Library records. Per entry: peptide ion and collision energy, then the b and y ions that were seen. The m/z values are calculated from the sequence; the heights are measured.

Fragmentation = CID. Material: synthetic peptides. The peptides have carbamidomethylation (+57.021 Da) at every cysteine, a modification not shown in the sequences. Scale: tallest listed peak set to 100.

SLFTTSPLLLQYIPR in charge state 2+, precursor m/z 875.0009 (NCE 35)
272.172	15% [y2]
348.192	1% [b3]
385.256	11% [y3]
449.239	4% [b4]
548.319	25% [y4]
550.287	4% [b5]
556.845	2% [y9(2+)]
600.361	2% [y10(2+)]
637.319	9% [b6]
676.378	45% [y5]
701.409	3% [y12(2+)]
774.943	16% [y13(2+)]
789.462	25% [y6]
847.456	4% [b8]
902.546	6% [y7]
960.540	9% [b9]
1073.624	12% [b10]
1112.683	100% [y9]
1199.715	50% [y10]
1201.683	11% [b11]
1300.762	15% [y11]
1364.746	18% [b12]
1401.810	9% [y12]
1477.830	47% [b13]
1548.878	2% [y13]

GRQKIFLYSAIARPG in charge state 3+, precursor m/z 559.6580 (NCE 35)
173.092	12% [y2]
214.130	3% [b2]
257.161	2% [y5(2+)]
292.187	4% [b5(2+)]
329.193	12% [y3]
336.195	2% [y7(2+)]
342.188	4% [b3]
365.722	11% [b6(2+)]
400.230	54% [y4]
417.727	4% [y8(2+)]
422.264	26% [b7(2+)]
470.283	13% [b4]
474.269	26% [y9(2+)]
503.795	30% [b8(2+)]
513.314	75% [y5]
547.311	18% [b9(2+)]
583.367	48% [b5]
584.352	67% [y6]
604.345	2% [y11(2+)]
639.372	20% [b11(2+)]
668.393	2% [y12(2+)]
671.383	100% [y7]
674.890	7% [b12(2+)]
730.436	13% [b6]
732.422	3% [y13(2+)]
752.941	60% [b13(2+)]
801.467	3% [b14(2+)]
834.447	46% [y8]
843.520	15% [b7]
947.531	16% [y9]
1006.583	5% [b8]
1094.599	2% [y10]

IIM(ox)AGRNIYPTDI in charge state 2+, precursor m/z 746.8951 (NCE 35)
374.211	1% [b3]
445.248	56% [b4]
524.775	2% [y9(2+)]
573.310	3% [b10(2+)]
608.293	20% [y5]
623.834	2% [b11(2+)]
633.811	1% [y11(2+)]
658.370	2% [b6]
681.348	17% [b12(2+)]
690.353	1% [y12(2+)]
885.497	25% [b8]
1048.561	100% [b9]
1119.579	2% [y10]
1266.615	1% [y11]

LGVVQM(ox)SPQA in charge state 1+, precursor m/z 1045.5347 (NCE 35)
315.166	12% [y3]
369.250	2% [b4]
402.198	9% [y4]
497.308	7% [b5]
549.234	24% [y5]
644.344	29% [b6]
677.292	30% [y6]
731.376	100% [b7]
776.361	30% [y7]
828.428	8% [b8]
875.429	10% [y8]
932.451	5% [y9]
956.487	69% [b9]

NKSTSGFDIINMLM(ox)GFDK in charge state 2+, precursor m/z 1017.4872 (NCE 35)
330.177	6% [b3]
431.225	11% [b4]
466.230	33% [y4]
518.257	11% [b5]
575.278	6% [b6]
613.265	33% [y5]
711.358	6% [b13(2+)]
722.347	28% [b7]
726.349	28% [y6]
758.862	6% [y13(2+)]
784.876	6% [b14(2+)]
802.378	11% [y14(2+)]
837.374	78% [b8]
852.902	11% [y15(2+)]
857.390	28% [y7]
886.921	11% [b16(2+)]
896.418	11% [y16(2+)]
944.434	39% [b17(2+)]
950.458	56% [b9]
960.466	33% [y17(2+)]
971.432	100% [y8]
1063.542	61% [b10]
1084.517	67% [y9]
1177.585	28% [b11]
1197.601	83% [y10]
1308.625	22% [b12]
1312.628	56% [y11]
1421.709	33% [b13]
1459.696	17% [y12]
1516.717	33% [y13]
1568.745	17% [b14]
1603.750	28% [y14]
1625.766	6% [b15]
1704.797	28% [y15]
1772.835	11% [b16]
1791.829	44% [y16]

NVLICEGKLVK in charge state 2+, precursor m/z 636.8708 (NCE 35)
214.119	13% [b2]
246.181	3% [y2]
327.203	43% [b3]
359.265	8% [y3]
417.231	3% [y7(2+)]
440.287	8% [b4]
457.742	1% [b8(2+)]
473.773	9% [y8(2+)]
487.360	3% [y4]
514.284	3% [b9(2+)]
530.315	100% [y9(2+)]
544.382	10% [y5]
563.818	1% [b10(2+)]
579.849	14% [y10(2+)]
600.317	2% [b5]
673.424	9% [y6]
729.360	4% [b6]
786.381	2% [b7]
833.455	74% [y7]
914.476	8% [b8]
946.539	69% [y8]
1027.560	13% [b9]
1059.623	61% [y9]
1126.629	28% [b10]

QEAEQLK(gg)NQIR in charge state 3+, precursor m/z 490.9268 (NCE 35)
175.119	13% [y1]
258.108	4% [b2]
265.656	4% [y4(2+)]
288.203	23% [y2]
329.146	4% [b3]
386.725	49% [y5(2+)]
416.262	16% [y3]
443.267	33% [y6(2+)]
458.188	2% [b4]
471.238	4% [b7(2+)]
507.296	13% [y7(2+)]
528.259	3% [b8(2+)]
530.305	100% [y4]
571.817	7% [y8(2+)]
586.247	3% [b5]
607.336	32% [y9(2+)]
648.831	2% [b10(2+)]
671.857	3% [y10(2+)]
699.331	12% [b6]
772.442	10% [y5]
885.526	1% [y6]